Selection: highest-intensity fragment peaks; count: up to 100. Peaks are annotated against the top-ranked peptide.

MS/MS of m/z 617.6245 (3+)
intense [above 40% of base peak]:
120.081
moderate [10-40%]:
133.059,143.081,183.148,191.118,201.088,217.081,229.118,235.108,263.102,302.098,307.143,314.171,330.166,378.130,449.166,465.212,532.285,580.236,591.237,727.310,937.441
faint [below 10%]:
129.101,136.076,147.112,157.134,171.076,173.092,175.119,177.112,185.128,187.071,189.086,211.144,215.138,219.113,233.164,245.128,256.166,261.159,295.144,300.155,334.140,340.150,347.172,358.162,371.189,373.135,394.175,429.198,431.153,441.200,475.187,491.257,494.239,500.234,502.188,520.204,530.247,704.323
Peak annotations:
- y1 +K, 147.112
- y2 +C[+57.0215], 307.143
- y3 +S, 394.175
- y4 +A, 465.212
- y5 +D, 580.236
- y6 +F, 727.310
- y8 +PL, 937.441
- b2 +FA, 219.113
- b3 +Q, 347.172
- b4 +F, 494.239
- y1-H2O, 129.101
- a2, 191.118
- internal-FDA, 334.140
- Imm-F, 120.081
Best hit: FAQFFLC[+57.0215]PLFDASC[+57.0215]K
Estimated probability: 99%
Calculated monoisotopic mass: 1849.8531 Da
Matched intensity: 35%
Protein: Insulin-degrading enzyme (Ide, Q8CGB9)
Protein positions: 165-179
Species: Mus musculus
Measured neutral mass: 1849.852 Da
Order not fixed by the main ion series: F1-A2, F5-C7, P8-L9

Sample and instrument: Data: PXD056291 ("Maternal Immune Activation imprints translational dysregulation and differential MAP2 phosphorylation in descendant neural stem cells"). Taxonomy: Mus musculus. Conditions of this sample: material: neural stem cell line from fetal forebrain. The sample was digested using trypsin. Recorded on Q Exactive.